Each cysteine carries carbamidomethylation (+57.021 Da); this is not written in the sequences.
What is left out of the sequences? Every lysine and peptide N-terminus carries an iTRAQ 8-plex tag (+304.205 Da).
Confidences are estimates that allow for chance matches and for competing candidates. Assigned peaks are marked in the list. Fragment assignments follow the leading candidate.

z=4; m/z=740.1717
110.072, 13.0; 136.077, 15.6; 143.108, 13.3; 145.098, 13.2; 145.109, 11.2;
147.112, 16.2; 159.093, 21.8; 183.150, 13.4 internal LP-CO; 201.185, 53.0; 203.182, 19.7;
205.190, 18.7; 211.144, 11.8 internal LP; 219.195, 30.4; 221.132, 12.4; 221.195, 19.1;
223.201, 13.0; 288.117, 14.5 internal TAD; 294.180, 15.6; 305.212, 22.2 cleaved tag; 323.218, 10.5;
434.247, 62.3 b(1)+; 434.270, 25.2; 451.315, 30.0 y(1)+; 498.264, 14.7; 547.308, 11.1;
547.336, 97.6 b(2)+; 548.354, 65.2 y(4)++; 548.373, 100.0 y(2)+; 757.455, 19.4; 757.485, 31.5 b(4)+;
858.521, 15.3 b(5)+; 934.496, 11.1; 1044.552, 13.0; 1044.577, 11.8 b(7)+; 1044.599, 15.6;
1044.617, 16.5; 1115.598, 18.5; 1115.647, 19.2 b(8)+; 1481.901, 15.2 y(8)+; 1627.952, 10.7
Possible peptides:
1. ELPLTADALTFAEVSKDPK - highly likely
PTMs: only the fixed ones; Intensity explained: 53%; Backbone bonds with an ion: 10 of 18; Protein: Plakophilin 3 (PKP3, A0ABI7W3U5); Position in protein: 593-611; Order not fixed by the main ion series: P3-L4, A6-D7, L9-F11, A12-S15, K16-D17

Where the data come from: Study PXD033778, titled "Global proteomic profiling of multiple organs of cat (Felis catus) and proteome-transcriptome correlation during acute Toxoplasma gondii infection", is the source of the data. Species sampled: Felis catus. Conditions of this sample: time: 7 days post-infection. Proteolytic enzyme: trypsin. What were the spectra measured on? TripleTOF 5600.